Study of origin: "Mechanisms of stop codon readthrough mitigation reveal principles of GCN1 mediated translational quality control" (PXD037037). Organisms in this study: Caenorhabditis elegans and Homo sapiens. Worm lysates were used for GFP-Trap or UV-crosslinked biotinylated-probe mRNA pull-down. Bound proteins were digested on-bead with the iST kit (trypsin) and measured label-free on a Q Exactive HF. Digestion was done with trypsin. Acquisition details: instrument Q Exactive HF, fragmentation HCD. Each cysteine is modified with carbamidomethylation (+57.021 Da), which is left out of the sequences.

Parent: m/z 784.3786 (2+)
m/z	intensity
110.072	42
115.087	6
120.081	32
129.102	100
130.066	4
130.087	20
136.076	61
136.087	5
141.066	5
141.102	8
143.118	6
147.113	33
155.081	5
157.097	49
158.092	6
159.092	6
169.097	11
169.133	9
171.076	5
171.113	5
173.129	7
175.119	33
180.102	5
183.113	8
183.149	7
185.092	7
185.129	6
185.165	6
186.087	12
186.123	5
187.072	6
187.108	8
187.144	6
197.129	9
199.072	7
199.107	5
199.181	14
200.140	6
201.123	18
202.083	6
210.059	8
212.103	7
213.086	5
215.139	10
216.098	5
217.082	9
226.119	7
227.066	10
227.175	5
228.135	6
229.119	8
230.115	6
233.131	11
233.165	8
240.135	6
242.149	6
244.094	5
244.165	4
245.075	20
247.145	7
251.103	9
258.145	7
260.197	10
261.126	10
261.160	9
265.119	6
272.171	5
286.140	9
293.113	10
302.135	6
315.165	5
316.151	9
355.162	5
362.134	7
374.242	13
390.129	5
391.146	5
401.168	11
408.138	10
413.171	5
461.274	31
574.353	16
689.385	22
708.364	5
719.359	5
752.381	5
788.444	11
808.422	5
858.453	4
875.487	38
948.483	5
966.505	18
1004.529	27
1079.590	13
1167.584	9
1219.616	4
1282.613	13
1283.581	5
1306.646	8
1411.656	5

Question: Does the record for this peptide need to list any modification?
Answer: No modifications to list.

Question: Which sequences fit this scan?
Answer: GVEDYESVDISNLK
Conf.: 0.99

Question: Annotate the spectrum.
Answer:
mz,ion
129.102,a2
130.087,y1-NH3
136.076,immonium Y
147.113,y1
157.097,b2
169.097,SV-H2O internal
173.129,IS-CO internal
183.113,IS-H2O internal
187.108,SV internal
199.072,ES-H2O internal
200.140,NL-CO internal
201.123,IS internal
202.083,SN internal
217.082,ES internal
227.066,ED-H2O internal
228.135,NL internal
229.119,VE internal
245.075,ED internal
258.145,a3
260.197,y2
265.119,YE-CO internal
286.140,b3
293.113,YE internal
302.135,SVD internal
315.165,ISN internal
316.151,ESV internal
374.242,y3
390.129,EDY-H2O internal
401.168,b4
408.138,EDY internal
461.274,y4
574.353,y5
689.385,y6
788.444,y7
858.453,y8-NH3
875.487,y8
1004.529,y9
1167.584,y10
1282.613,y11
1411.656,y12

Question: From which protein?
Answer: Nipped-B-like protein scc-2 (scc-2, Q95XZ5, Caenorhabditis elegans), residues 1138 to 1151.

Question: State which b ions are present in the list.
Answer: b2, b3 and b4.

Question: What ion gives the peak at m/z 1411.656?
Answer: The ion at m/z 1411.656 is y12, corresponding to the last 12 residues (EDYESVDISNLK), charge 1+.